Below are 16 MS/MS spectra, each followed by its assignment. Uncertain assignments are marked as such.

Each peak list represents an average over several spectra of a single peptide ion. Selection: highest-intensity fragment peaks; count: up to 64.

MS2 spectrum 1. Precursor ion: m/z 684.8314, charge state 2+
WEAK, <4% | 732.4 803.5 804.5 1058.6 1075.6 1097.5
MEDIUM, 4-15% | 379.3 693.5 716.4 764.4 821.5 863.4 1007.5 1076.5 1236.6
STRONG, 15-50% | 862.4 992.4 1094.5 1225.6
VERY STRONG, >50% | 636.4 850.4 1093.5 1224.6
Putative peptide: [+144.1021]-MNEVDEESK[+144.1021] 95%
Matched intensity: 64%; Protein match: Heat shock 70 kDa protein 6, chloroplastic (HSP70-6, Q9STW6)
Peak identities: y4+ = 636.4 | y6+ = 850.4 | y8+ = 1093.5 | b6+ = 862.4 | y8-H2O+ = 1075.6 | y8-NH3+ = 1076.5 | b5-NH3+ = 716.4 | b6+ isotope = 863.4 | y8+ isotope = 1094.5

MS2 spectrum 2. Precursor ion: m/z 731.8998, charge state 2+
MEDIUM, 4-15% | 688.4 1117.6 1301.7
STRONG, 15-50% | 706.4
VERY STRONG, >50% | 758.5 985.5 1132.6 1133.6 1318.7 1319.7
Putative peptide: [+144.1021]-WFVQAELVNGR 90%
Matched intensity: 66%; Protein match: Chlorophyll a-b binding protein 4, chloroplastic (LHCA4, P27521)
Peak identities: y7+ = 758.5 | y9+ = 985.5 | y10+ = 1132.6 | b8+ = 1117.6 | b4-NH3+ = 688.4 | y10+ isotope = 1133.6

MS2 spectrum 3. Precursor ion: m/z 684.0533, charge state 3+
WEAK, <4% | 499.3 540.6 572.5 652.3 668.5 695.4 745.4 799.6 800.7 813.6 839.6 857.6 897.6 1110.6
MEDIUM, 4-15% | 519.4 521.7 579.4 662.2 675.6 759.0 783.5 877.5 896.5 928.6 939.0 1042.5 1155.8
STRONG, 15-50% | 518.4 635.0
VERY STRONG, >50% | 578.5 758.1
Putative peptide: [+144.1021]-EAVNVSLANLLTYPFVR 90%
Matched intensity: 74%
Peak identities: y4+ = 518.4 | b7+ = 857.6 | b8+ = 928.6 | b9+ = 1042.5 | b10+ = 1155.8 | b10++ = 578.5 | b11++ = 635.0 | y7-H2O+ = 877.5 | b7-H2O+ = 839.6 | b13-H2O++ = 758.1 | y4+ isotope = 519.4

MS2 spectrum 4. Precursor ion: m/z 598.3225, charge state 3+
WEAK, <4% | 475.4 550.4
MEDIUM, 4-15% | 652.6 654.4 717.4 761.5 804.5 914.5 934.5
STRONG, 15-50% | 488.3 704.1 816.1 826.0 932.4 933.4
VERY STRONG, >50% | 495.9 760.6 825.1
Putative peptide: [+144.1021]-EISK[+144.1021]DEISDALER 90%
Matched intensity: 56%
Peak identities: y4+ = 488.3 | y8+ = 932.4 | y11++ = 704.1 | y12++ = 760.6 | b6++ = 495.9 | y8-H2O+ = 914.5 | y8+ isotope = 933.4

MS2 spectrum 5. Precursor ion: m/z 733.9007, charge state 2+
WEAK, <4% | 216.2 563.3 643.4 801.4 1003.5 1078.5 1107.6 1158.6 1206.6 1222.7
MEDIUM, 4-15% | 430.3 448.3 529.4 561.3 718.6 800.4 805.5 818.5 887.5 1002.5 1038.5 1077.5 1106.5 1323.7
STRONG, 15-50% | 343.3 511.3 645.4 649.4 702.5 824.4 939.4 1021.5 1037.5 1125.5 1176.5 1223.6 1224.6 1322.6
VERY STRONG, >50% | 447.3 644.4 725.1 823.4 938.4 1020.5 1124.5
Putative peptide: [+144.1021]-VVSVDSSSDGVK[+144.1021] 99%
Matched intensity: 92%; Protein match: Dihydrolipoyl dehydrogenase 1, mitochondrial (LPD1, Q9M5K3)
Peak identities: y3+ = 447.3 | y5+ = 649.4 | y7+ = 823.4 | y8+ = 938.4 | y9+ = 1037.5 | y10+ = 1124.5 | y11+ = 1223.6 | b2+ = 343.3 | b3+ = 430.3 | b4+ = 529.4 | b5+ = 644.4 | b7+ = 818.5 | b9+ = 1020.5 | b10+ = 1077.5 | b11+ = 1176.5 | y7-H2O+ = 805.5 | y10-H2O+ = 1106.5 | y11-NH3+ = 1206.6 | b4-H2O+ = 511.3 | b7-H2O+ = 800.4 | b8-H2O+ = 887.5 | b9-H2O+ = 1002.5 | b11-H2O+ = 1158.6 | a1+ = 216.2 | parent-H2O++ = 725.1 | y3+ isotope = 448.3 | b5+ isotope = 645.4 | y7+ isotope = 824.4 | y8+ isotope = 939.4 | b9+ isotope = 1021.5 | y9+ isotope = 1038.5 | b10+ isotope = 1078.5 | y10+ isotope = 1125.5 | y11+ isotope = 1224.6

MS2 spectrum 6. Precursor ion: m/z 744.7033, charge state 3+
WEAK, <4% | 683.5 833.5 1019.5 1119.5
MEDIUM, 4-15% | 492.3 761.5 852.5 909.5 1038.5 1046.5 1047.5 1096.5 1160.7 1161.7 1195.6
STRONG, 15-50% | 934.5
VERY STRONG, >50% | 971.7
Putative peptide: [+144.1021]-LMEYGNMLVM[+15.9949]EQENVK[+144.1021] 90%
Matched intensity: 65%; Protein match: Ribulose bisphosphate carboxylase/oxygenase activase, chloroplastic (RCA, P10896)
Peak identities: y5+ = 761.5 | b6+ = 852.5 | b7++ = 492.3 | b8+ = 1096.5 | b9+ = 1195.6 | b15++ = 971.7 | y7-H2O+ = 1019.5 | y8-NH3+ = 1119.5

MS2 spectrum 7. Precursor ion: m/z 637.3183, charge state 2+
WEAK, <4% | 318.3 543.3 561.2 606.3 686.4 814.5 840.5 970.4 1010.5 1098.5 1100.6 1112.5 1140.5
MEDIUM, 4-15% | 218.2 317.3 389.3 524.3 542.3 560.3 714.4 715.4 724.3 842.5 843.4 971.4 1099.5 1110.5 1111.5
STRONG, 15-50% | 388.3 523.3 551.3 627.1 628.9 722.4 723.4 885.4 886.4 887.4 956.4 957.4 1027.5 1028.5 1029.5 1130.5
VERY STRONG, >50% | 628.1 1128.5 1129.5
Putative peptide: [+144.1021]-TAAYYQQ[+0.9840]GAR 75%; [+144.1021]-TAAYYQ[+0.9840]QGAR 25%
Localization is not certain.
Peak identities, assuming the first: y5+ = 560.3 | y6+ = 723.4 | y7+ = 886.4 | y8+ = 957.4 | y9+ = 1028.5 | b2+ = 317.3 | b3+ = 388.3 | b4+ = 551.3 | b5+ = 714.4 | b6+ = 842.5 | b7+ = 971.4 | b9+ = 1099.5 | y5-H2O+ = 542.3 | a1+ = 218.2 | a4+ = 523.3 | a5+ = 686.4 | parent-H2O++ = 628.1 | b3+ isotope = 389.3 | y5+ isotope = 561.2 | b5+ isotope = 715.4 | y6+ isotope = 724.3 | b6+ isotope = 843.4 | y7+ isotope = 887.4 | y9+ isotope = 1029.5 | b9+ isotope = 1100.6

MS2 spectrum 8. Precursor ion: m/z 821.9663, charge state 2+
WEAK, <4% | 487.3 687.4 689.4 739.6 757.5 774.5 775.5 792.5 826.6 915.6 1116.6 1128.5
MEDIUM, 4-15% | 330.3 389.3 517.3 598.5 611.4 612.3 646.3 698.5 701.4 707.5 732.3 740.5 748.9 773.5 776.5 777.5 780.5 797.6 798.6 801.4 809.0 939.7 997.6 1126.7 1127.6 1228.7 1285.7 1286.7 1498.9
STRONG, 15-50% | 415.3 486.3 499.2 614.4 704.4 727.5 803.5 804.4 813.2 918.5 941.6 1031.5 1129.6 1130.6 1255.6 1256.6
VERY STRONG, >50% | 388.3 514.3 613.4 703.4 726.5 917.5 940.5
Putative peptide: [+144.1021]-GGVGVVIVN[+0.9840]GEEPK[+144.1021] 99%
Matched intensity: 82%; Protein match: Photosynthetic NDH subunit of subcomplex B 2, chloroplastic (PNSB2, Q94AQ8)
Peak identities: y2+ = 388.3 | y3+ = 517.3 | y4+ = 646.3 | y5+ = 703.4 | y7+ = 917.5 | y9+ = 1129.6 | y10+ = 1228.7 | y11+ = 1285.7 | b4+ = 415.3 | b5+ = 514.3 | b6+ = 613.4 | b7+ = 726.5 | b9+ = 940.5 | b10+ = 997.6 | b11+ = 1126.7 | b12+ = 1255.6 | y3-H2O+ = 499.2 | y6-NH3+ = 801.4 | a3+ = 330.3 | a5+ = 486.3 | a7+ = 698.5 | a8+ = 797.6 | parent-H2O++ = 813.2 | y2+ isotope = 389.3 | b6+ isotope = 614.4 | y5+ isotope = 704.4 | b7+ isotope = 727.5 | y7+ isotope = 918.5 | b9+ isotope = 941.6 | b11+ isotope = 1127.6 | y9+ isotope = 1130.6 | b12+ isotope = 1256.6 | y11+ isotope = 1286.7

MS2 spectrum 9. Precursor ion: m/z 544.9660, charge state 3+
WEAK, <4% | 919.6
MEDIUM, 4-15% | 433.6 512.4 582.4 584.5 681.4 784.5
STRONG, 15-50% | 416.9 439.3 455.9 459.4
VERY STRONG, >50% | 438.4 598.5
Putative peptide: [+144.1021]-DLVIESHDAAFK[+144.1021] 90%
Matched intensity: 68%; Protein match: Allene oxide synthase, chloroplastic (CYP74A, Q96242)
Peak identities: y2+ = 438.4 | y6++ = 416.9 | y7+ = 919.6 | b10++ = 598.5 | y2+ isotope = 439.3

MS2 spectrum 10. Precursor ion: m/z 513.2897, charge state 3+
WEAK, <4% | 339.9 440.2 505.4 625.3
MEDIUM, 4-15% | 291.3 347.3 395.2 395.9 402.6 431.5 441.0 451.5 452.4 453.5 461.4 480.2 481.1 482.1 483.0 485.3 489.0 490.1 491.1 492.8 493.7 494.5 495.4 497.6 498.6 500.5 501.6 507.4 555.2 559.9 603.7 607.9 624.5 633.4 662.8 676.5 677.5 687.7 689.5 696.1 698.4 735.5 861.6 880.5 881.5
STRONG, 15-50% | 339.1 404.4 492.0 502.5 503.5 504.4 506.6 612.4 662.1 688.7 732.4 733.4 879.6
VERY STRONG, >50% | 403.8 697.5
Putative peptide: [+144.1021]-AVNSTDNK[+144.1021]EK[+144.1021] 99%
Matched intensity: 29%; Protein match: MAR-binding filament-like protein 1 (MFP1, Q9LW85)
Peak identities: y1+ = 291.3 | y4++ = 403.8 | y5++ = 461.4 | y8++ = 612.4 | y9++ = 662.1 | b6+ = 732.4 | b8++ = 559.9 | b9++ = 624.5 | b6+ isotope = 733.4

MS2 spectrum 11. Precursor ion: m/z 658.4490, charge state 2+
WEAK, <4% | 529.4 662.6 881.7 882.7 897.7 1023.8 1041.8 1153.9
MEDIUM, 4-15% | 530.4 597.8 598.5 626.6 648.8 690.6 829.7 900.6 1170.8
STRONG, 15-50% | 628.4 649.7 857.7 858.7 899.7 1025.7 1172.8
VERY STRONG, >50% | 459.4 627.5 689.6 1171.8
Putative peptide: [+144.1021]-K[+144.1021]K[+144.1021]PAPAK[+144.1021] 99%
Matched intensity: 74%; Protein match: Chlorophyll a-b binding protein CP26, chloroplastic (LHCB5, Q9XF89)
Peak identities: y3+ = 459.4 | y4+ = 530.4 | y5+ = 627.5 | y6+ = 899.7 | b2+ = 689.6 | b4+ = 857.7 | b6+ = 1025.7 | a4+ = 829.7 | parent-H2O++ = 649.7 | y5+ isotope = 628.4 | b2+ isotope = 690.6 | b4+ isotope = 858.7 | y6+ isotope = 900.6

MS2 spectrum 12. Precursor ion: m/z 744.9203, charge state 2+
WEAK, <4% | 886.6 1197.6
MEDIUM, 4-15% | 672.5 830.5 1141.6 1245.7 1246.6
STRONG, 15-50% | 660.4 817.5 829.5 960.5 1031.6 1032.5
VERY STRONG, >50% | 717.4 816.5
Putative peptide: [+144.1021]-VVDAMGVPIDGK[+144.1021] 99%
Matched intensity: 97%; Protein match: ATP synthase subunit alpha, mitochondrial (ATPA, P92549)
Peak identities: y7+ = 829.5 | y8+ = 960.5 | y9+ = 1031.6 | y11+ = 1245.7 | b5+ = 660.4 | b6+ = 717.4 | b7+ = 816.5 | b10+ = 1141.6 | b7+ isotope = 817.5 | y7+ isotope = 830.5 | y9+ isotope = 1032.5 | y11+ isotope = 1246.6

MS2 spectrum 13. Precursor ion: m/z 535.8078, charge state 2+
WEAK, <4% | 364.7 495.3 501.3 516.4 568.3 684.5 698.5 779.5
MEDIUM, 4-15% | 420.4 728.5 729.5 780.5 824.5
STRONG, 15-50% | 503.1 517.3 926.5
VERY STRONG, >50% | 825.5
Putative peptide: [+144.1021]-TPPNPEK[+144.1021] 99%
Matched intensity: 69%; Protein match: Protein TIC 55, chloroplastic (TIC55, Q9SK50)
Peak identities: y2+ = 420.4 | y3+ = 517.3 | y5+ = 728.5 | y5++ = 364.7 | y6+ = 825.5 | b6+ = 780.5 | y5+ isotope = 729.5

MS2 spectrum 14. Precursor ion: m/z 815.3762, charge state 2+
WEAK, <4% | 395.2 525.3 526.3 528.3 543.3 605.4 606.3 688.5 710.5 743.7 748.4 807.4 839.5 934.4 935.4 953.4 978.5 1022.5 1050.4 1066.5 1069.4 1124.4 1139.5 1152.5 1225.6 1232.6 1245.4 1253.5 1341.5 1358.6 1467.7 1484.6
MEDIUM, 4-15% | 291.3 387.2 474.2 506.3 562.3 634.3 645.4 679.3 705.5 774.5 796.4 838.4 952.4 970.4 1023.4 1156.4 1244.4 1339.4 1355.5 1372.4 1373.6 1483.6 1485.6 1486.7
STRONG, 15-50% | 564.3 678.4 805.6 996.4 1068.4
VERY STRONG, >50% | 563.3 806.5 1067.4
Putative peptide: [+144.1021]-LESC[+57.0215]GTC[+57.0215]N[+0.9840]GSGAK[+144.1021] 99%
Matched intensity: 74%
Peak identities: y1+ = 291.3 | y4+ = 506.3 | y5+ = 563.3 | y6+ = 678.4 | y7+ = 838.4 | y9+ = 996.4 | y10+ = 1156.4 | y12+ = 1372.4 | b2+ = 387.2 | b3+ = 474.2 | b4+ = 634.3 | b7+ = 952.4 | b8+ = 1067.4 | b9+ = 1124.4 | b12+ = 1339.4 | y9-H2O+ = 978.5 | y10-NH3+ = 1139.5 | y11-H2O+ = 1225.6 | y12-NH3+ = 1355.5 | b6-H2O+ = 774.5 | b7-H2O+ = 934.4 | b8-NH3+ = 1050.4 | a4+ = 606.3 | parent-H2O++ = 806.5 | y5+ isotope = 564.3 | y6+ isotope = 679.3 | y7+ isotope = 839.5 | b7+ isotope = 953.4 | b8+ isotope = 1068.4 | y12+ isotope = 1373.6

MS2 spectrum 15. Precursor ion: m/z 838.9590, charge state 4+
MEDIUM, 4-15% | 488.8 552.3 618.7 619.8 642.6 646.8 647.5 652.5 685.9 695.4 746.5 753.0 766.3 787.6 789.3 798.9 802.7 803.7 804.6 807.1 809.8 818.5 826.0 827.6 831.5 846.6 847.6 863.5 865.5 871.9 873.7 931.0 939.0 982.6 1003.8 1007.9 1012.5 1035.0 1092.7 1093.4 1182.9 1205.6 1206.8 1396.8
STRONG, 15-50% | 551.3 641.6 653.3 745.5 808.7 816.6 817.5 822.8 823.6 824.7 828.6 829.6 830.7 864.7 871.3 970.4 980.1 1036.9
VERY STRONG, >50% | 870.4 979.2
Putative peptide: [+144.1021]-EAPVGFTPPQLDPNTPSPIFAGSTGGLLRK[+144.1021] 90%
Matched intensity: 37%
Peak identities: y6+ = 787.6 | y16++ = 873.7 | y18++ = 979.2 | y18+++ = 653.3 | y19++ = 1036.9 | y20++ = 1093.4 | y22++ = 1205.6 | y24+++ = 870.4 | y28+++ = 1003.8 | b6+ = 745.5 | b7+ = 846.6 | b12+ = 1396.8 | a9+ = 1012.5 | b6+ isotope = 746.5

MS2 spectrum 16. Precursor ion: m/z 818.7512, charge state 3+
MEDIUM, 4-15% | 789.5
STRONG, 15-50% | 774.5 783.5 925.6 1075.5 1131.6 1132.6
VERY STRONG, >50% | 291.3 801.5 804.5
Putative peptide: [+144.1021]-FQEVPETGVTFGDVAGADQAK[+144.1021] 60%
Peak identities: y1+ = 291.3 | y7+ = 804.5 | y10+ = 1075.5 | b9+ = 1131.6 | b17++ = 925.6 | b9+ isotope = 1132.6

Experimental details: The biological source of the sample is Arabidopsis thaliana. The fragments were produced by CID. Fragment m/z values are accurate only to about 0.5.